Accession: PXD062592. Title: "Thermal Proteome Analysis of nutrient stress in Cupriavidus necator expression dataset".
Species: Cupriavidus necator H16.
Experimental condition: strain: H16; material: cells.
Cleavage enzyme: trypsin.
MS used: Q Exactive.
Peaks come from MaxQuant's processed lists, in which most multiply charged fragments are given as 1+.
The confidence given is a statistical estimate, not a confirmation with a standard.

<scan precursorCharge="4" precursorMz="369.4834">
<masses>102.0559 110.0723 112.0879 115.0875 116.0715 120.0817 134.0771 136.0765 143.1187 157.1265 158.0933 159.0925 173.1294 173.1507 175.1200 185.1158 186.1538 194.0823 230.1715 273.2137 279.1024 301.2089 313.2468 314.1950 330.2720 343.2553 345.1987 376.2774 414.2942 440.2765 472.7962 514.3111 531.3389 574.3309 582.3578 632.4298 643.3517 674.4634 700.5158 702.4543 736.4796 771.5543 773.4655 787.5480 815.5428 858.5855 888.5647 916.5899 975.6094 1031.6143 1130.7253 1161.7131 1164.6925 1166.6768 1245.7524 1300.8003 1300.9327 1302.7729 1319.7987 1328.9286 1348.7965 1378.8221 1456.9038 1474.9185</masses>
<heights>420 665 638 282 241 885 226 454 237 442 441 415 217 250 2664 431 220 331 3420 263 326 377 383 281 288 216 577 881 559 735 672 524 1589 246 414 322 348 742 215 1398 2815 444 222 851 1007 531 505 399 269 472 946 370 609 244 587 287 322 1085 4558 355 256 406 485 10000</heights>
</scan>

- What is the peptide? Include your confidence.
  [+229.1629]-DK[+229.1629]LESLRR [firm]

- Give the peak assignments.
  E immonium: 102.06
R-17 immonium: 112.09
y1-17: 158.09
y1: 175.12
intact tag: 230.17
y2-17: 314.20
b1: 345.20
b4(2+): 472.80
y4-17: 514.31
y4: 531.34
y5-17: 643.35
a2: 674.46
b2: 702.45
y6: 773.47
a3: 787.55
b3: 815.54
b5: 1031.61
y7: 1130.73
b7: 1300.80
precursor: 1474.92